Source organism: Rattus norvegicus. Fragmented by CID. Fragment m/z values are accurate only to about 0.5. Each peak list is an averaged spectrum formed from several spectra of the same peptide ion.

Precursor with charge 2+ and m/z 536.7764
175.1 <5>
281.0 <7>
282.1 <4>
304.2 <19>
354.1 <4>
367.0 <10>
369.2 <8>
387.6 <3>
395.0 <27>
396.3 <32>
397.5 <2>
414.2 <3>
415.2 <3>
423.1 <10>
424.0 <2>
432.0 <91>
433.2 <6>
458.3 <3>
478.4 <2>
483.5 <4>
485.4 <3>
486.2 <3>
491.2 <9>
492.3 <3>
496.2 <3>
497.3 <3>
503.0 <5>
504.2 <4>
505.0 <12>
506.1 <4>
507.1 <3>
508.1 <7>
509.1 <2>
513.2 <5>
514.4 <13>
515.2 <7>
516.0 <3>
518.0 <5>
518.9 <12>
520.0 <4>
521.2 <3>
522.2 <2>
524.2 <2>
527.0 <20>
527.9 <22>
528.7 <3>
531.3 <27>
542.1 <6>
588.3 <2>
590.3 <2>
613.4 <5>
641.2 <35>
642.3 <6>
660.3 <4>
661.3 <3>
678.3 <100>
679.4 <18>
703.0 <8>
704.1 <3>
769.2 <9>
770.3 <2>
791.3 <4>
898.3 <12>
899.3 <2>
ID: Q(pyro)VALM(ox)VQER
How sure: 99%
PTMs: cyclisation to pyroglutamate on Q1 and oxidation on M5 | Molecular formula: C45H77N13O15S | Matched intensity: 65% | Cleavages seen: 6 of 8 | Protein match: Alpha-aminoadipic semialdehyde dehydrogenase (Aldh7a1, Q64057) | Residues: 281-289 | Taxon: Rattus norvegicus | Stretches of unproven order: Q1-A3
Fragment matches: 678.3 is y5+, 432.0 is y3+, 641.2 is b6+, 396.3 is y6++, 395.0 is b4+, 531.3 is y4+, 527.9 is parent-H2O++, 304.2 is y2+, 679.4 is y5+ M+1, 898.3 is b8+, 769.2 is b7+, 642.3 is b6+ M+1, 542.1 is b5+, 175.1 is y1+, 513.2 is y4-H2O+, 791.3 is y6+, 524.2 is b5-H2O+, 899.3 is b8+ M+1, 770.3 is b7+ M+1